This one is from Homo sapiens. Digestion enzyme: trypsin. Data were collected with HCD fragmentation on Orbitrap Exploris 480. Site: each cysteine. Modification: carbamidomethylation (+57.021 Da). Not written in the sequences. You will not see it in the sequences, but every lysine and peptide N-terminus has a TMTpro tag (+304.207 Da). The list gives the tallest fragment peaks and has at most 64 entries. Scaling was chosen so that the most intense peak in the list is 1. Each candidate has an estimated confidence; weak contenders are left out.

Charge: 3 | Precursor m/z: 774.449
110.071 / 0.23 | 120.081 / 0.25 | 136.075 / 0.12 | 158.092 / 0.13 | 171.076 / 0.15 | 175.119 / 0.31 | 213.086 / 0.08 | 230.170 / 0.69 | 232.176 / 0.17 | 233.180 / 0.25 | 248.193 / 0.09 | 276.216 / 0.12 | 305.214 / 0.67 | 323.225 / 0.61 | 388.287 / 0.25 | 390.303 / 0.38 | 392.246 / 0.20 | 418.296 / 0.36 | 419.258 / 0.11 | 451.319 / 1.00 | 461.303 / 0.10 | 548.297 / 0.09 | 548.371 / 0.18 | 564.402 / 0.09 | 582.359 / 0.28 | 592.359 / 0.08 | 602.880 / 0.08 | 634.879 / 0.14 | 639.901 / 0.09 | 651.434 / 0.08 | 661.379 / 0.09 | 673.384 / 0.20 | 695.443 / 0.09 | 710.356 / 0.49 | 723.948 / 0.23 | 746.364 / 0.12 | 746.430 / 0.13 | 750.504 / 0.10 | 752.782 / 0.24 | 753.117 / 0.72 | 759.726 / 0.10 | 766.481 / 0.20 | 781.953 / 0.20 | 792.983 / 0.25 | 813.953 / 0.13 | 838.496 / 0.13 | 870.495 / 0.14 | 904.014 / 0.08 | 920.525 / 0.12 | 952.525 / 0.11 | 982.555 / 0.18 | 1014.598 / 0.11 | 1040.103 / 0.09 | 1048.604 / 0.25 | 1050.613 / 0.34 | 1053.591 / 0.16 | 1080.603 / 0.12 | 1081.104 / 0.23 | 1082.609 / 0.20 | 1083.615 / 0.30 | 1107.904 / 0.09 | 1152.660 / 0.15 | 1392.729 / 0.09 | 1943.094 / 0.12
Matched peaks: intact tag (305.214), a1 (390.303), b1 (418.296), y1 (451.319), y2 (582.359), b6++ (634.879), b4-CH4SO (673.384), y3 (695.443), precursor-CH4SO+++ (753.117), y4 (766.481), y9++ (792.983), b10++ (813.953), b11++ (870.495), y12-CH4SO++ (920.525), y12++ (952.525), y6 (982.555), y7 (1053.591), y8 (1152.660)
Interpretation: IM(+15.99)GDKVASEALMK
Confidence in the match: 99%
Chemical formula: C83[13C]21H180N18[15N]6O29S2 | Matched intensity: 39% | Cleavages seen: 9 of 12 | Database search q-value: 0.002 | From protein: Periostin (POSTN, Q15063) | Position in protein: 290-302